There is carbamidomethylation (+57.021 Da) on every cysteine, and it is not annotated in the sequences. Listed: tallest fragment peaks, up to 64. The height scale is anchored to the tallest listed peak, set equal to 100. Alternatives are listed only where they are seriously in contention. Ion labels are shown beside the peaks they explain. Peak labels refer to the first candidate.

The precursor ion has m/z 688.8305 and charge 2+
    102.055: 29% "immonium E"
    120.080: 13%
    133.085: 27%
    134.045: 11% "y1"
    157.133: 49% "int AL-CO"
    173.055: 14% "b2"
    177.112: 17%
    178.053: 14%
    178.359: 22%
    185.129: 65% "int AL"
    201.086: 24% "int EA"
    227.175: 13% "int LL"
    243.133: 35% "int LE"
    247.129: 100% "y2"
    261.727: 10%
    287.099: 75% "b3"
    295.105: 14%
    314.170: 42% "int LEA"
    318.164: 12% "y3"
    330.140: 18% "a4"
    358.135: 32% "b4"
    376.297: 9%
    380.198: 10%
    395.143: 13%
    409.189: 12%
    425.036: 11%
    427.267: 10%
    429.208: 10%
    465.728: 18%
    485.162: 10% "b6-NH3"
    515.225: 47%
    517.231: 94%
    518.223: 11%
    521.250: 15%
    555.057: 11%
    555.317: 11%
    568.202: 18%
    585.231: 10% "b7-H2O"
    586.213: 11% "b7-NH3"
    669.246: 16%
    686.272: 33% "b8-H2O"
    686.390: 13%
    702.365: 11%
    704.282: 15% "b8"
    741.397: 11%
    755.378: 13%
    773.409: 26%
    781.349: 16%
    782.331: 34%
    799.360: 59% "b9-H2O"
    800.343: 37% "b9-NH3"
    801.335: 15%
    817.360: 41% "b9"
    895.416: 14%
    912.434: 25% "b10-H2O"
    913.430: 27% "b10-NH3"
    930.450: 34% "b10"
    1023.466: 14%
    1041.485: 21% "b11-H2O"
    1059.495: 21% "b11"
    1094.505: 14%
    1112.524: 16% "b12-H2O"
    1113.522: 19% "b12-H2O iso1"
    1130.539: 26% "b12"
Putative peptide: DGNASGTTLLEALD [very strong]
Calculated monoisotopic mass: 1375.6467 Da
Explained intensity: 60%
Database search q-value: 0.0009
Cleavage: one end was not made by the enzyme

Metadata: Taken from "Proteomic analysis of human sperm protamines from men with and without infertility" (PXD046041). The sample analysed here came from Homo sapiens. Sample conditions: material: sperm; extract: acid-extracted protamines, gel bands of protamine 1 and 2. The digesting enzyme was trypsin. Instrument = Orbitrap Fusion Lumos.